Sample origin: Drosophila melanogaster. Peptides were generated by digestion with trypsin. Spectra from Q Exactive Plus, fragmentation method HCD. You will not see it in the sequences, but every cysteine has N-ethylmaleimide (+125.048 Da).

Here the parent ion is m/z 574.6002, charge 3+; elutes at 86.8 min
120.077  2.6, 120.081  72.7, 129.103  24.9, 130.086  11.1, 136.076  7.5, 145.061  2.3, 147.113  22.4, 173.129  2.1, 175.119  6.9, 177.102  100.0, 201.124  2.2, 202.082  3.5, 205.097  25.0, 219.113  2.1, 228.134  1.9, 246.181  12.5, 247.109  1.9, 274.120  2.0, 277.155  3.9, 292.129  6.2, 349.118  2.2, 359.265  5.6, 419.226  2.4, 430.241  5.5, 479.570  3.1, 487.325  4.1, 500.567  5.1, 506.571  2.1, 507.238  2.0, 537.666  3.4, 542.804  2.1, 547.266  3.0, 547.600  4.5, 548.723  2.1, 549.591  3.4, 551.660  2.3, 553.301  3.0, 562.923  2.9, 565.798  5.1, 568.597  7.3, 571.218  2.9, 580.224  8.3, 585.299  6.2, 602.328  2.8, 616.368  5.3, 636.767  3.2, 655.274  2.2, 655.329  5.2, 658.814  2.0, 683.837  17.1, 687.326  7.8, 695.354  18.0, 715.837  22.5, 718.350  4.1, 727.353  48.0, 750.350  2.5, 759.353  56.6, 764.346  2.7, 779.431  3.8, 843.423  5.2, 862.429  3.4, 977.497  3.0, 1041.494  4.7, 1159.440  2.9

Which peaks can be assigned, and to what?
147.113  y1
246.181  y2
359.265  y3
487.325  y4
616.368  y5
779.431  y6
1041.494  y8
585.299  y9++
658.814  y10++
687.326  y11++
715.837  y12++
759.353  y13++
506.571  y13+++
205.097  b2
292.129  b3
129.103  y1-H2O
130.086  y1-NH3
977.497  y8-CH4SO
553.301  y9-CH4SO++
655.329  y11-CH4SO++
683.837  y12-CH4SO++
727.353  y13-CH4SO++
750.350  y13-H2O++
274.120  b3-H2O
177.102  a2
568.597  precursor-H2O+++
145.061  SG internal
202.082  SGG internal
349.118  SGGM[Oxidation] internal
120.081  immonium F
136.076  immonium Y

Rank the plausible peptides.
GFSGGM[Oxidation]KDM[Oxidation]YEQIVK
Probability: 99%